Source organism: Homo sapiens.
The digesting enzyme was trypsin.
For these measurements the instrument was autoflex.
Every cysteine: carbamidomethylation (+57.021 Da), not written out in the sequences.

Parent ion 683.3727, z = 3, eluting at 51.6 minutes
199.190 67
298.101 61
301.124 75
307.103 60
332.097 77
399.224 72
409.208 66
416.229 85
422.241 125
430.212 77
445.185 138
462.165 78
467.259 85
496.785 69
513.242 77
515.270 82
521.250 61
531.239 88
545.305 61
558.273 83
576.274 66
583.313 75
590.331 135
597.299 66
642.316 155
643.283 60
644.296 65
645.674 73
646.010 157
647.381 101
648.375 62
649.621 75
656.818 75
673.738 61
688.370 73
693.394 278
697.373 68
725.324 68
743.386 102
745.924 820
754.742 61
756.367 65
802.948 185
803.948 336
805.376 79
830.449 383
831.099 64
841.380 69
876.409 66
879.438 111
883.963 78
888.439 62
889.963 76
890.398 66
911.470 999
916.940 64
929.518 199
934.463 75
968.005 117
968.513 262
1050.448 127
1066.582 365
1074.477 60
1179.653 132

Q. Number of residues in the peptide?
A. 17 residues.

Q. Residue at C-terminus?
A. R, arginine.

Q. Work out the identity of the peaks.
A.
- internal IGCN, 445.185
- b5, 558.273
- y9(2+), 590.331
- y16(3+), 645.674
- y16(3+) 13C, 646.010
- y5, 693.394
- y12(2+), 745.924
- b7, 756.367
- y13(2+), 802.948
- y6, 830.449
- y15(2+), 911.470
- y7, 929.518
- y16(2+), 968.005
- y16(2+) 13C, 968.513
- y8, 1066.582
- y9, 1179.653

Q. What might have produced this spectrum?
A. {"IIGCNPTILHVHELYIR": 0.99}